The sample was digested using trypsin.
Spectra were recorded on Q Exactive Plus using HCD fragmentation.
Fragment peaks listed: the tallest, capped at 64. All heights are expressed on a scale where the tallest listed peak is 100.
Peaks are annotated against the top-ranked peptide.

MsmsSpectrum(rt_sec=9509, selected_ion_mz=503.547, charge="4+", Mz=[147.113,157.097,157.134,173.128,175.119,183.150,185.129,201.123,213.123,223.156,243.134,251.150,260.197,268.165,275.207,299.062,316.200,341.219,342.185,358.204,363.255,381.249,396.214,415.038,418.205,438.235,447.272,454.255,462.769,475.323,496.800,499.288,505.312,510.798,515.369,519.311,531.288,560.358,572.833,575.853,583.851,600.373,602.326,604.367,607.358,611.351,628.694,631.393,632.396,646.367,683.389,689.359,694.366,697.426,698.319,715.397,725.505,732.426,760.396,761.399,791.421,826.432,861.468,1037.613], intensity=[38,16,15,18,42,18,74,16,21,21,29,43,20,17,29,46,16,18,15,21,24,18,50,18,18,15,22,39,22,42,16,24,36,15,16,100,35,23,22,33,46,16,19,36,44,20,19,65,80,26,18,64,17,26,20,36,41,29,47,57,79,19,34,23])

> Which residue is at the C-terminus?
The residue is lysine (K).

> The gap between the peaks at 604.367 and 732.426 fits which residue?
Here the gap is 128.059, a match for glutamine (Q) with its residue mass of 128.059.

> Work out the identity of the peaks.
147.113 (y1 +K); 275.207 (y2 +K); 475.323 (y4 +SI); 604.367 (y5 +E); 732.426 (y6 +Q); 861.468 (y7 +E); 572.833 (y10++ +GLL); 646.367 (y11++ +F); 607.358 (b5); 462.769 (b8++ +LFG); 1037.613 (b9 +L); 519.311 (b9++); 575.853 (b10++ +L); 715.397 (y6-NH3); 358.204 (y6-NH3++); 454.255 (b8-NH3++); 510.798 (b9-NH3++); 499.288 (prec-NH3++++)

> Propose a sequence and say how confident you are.
KIVEHLFGLLEQESIKK (prob. 99%)
Likely interfering peptide: HIPVLAIASAINER (3+, m/z 501.96): 175.119 (y1); 251.150 (b2); 418.205 (y3); 447.272 (b4); 531.288 (y4); 560.358 (b5); 602.326 (y5); 631.393 (b6); 689.359 (y6); 760.396 (y7)